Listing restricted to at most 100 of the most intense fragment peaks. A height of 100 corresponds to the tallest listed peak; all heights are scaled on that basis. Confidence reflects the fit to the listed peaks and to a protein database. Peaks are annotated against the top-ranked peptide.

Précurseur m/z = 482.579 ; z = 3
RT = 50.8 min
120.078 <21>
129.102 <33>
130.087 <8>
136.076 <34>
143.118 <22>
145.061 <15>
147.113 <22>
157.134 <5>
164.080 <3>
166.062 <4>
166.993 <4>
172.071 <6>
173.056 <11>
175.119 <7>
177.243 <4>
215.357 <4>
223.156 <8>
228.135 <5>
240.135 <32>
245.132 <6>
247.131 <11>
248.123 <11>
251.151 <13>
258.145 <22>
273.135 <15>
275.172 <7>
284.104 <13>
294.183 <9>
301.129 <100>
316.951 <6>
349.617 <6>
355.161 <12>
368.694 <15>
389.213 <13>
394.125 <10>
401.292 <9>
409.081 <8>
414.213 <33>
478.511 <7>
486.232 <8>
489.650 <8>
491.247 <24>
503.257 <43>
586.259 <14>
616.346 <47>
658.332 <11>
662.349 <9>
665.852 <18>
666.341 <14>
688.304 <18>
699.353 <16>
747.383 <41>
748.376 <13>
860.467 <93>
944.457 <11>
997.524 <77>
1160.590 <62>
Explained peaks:
- y1, 147.11
- y2, 275.17
- y3, 389.21
- y4, 503.26
- y5, 616.35
- y6, 747.38
- y7, 860.47
- y8, 997.52
- y9, 1160.59
- y11²⁺, 665.85
- b2, 173.06
- b5, 586.26
- b6, 699.35
- y1-H2O, 129.10
- y1-NH3, 130.09
- y4-NH3, 486.23
- a2, 145.06
- a3, 258.15
- int(HL-CO), 223.16
- int(IN), 228.14
- int(LM), 245.13
- int(HL), 251.15
- int(YH-CO), 273.14
- int(YH), 301.13
- int(IYH), 414.21
- Y immonium, 136.08
Match: N[Deamidated]GIYHLMINNQK
Confidence in the match: 90%
Elemental formula: C63H100N18O19S
Calculated monoisotopic mass: 1444.7133 Da
Matched intensity: 69%
Backbone bonds with an ion: 11 of 11
Organism: Plasmodium falciparum
Observed mass: 1444.715 Da

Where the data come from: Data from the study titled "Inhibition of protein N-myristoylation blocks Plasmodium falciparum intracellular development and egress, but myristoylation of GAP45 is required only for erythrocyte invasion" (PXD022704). Sampled organism(s): Plasmodium falciparum 3D7. Conditions of this sample: strain: 3D7; material: schizont-stage parasites (saponin-lysed infected erythrocytes); treatment: vehicle (DMSO); time: 11 hours labelling, 34 to 45 hours post-invasion; medium: RPMI 1640 with Albumax II; extract: YnMyr-labelled proteins, neutravidin enriched. The proteins underwent trypsin digestion. Measured on Q Exactive.